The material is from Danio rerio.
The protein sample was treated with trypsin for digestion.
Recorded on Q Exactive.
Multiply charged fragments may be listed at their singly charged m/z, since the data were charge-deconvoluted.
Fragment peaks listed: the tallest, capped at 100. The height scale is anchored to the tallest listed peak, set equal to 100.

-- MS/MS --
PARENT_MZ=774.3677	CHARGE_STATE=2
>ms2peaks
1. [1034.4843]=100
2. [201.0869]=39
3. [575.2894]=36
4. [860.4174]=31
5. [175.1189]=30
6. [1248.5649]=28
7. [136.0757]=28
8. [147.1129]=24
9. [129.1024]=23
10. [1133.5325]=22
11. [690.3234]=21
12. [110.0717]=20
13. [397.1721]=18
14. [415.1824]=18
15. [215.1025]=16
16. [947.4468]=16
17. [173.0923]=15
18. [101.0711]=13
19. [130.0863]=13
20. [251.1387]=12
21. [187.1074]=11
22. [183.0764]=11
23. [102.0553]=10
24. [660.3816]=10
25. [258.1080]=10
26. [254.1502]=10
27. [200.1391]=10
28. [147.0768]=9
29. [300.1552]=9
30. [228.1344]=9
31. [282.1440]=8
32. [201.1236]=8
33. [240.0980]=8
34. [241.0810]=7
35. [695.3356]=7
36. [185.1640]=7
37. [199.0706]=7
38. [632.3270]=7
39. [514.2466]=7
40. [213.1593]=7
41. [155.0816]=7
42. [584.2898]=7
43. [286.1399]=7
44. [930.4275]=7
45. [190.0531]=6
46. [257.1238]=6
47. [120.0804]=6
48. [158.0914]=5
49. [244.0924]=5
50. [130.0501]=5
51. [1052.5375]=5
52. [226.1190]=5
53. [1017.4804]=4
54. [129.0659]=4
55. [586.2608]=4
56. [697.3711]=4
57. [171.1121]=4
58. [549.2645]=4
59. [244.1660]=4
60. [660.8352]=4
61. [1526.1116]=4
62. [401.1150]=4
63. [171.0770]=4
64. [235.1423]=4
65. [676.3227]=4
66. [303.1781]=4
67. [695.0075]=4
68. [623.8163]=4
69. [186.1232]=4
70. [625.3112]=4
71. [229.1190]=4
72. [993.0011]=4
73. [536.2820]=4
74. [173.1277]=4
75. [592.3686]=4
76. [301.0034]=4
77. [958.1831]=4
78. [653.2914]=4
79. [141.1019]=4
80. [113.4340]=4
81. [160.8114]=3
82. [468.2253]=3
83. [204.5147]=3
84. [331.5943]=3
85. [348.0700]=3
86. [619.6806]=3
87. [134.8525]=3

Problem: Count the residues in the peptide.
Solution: Its length is 15 residues.

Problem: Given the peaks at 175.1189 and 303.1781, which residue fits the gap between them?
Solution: Observed difference: 128.0592. Matching residue: glutamine (Q). Residue mass: 128.0586.

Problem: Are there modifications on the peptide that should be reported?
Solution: No modification to report.

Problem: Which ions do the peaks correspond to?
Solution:
y10	1034.4843
b2	201.0869
y5	575.2894
y8	860.4174
y1	175.1189
y12	1248.5649
y6	690.3234
b4-H2O	397.1721
b4	415.1824
VD internal	215.1025
y9	947.4468
a2	173.0923
imm Q	101.0711
VS internal	187.1074
b2-H2O	183.0764
a1	102.0553
b3	300.1552
b3-H2O	282.1440
LD-CO internal	201.1236
b5	514.2466
AVD internal	286.1399
y9-NH3	930.4275
QQ internal	257.1238
y1-NH3	158.0914
AV internal	171.1121
y2	303.1781
LD internal	229.1190

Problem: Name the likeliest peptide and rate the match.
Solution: EAVDVSSGLDGSQQR
Match confidence: 0.99
Alternatives: none close

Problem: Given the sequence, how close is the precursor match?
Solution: Theoretical m/z 774.3684; mass error -1.0 ppm.

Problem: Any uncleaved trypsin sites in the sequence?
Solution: Zero.